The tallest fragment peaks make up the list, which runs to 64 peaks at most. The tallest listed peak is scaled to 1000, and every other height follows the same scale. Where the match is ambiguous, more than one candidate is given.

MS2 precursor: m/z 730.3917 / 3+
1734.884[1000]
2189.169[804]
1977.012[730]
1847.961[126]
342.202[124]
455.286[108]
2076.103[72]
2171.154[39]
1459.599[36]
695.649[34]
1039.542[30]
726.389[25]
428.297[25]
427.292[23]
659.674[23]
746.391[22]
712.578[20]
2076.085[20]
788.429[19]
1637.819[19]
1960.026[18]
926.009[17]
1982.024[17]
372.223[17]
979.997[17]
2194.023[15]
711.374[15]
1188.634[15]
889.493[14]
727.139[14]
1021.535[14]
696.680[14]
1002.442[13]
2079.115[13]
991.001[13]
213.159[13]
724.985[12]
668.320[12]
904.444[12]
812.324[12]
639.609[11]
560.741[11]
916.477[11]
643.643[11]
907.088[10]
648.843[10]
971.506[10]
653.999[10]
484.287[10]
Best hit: IVEIPFNSTNK[Carboxymethyl]YQLSIHK
Assignment confidence: doubtful
Peak assignments: 213.159 [b2], 342.202 [b3], 427.292 [a4], 455.286 [b4], 484.287 [y4], 659.674 [y16^3+], 979.997 [y16-H2O^2+], 1188.634 [y9], 1637.819 [y13], 1734.884 [y14], 1847.961 [y15], 1977.012 [y16], 2076.085 [y17], 2189.169 [parent]

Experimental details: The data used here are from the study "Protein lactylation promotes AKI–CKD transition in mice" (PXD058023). Sample: Mus musculus. Conditions of this sample: material: kidney. The digest was prepared with trypsin. Instrument: timsTOF Pro. Peaks come from MaxQuant's processed lists, in which most multiply charged fragments are given as 1+.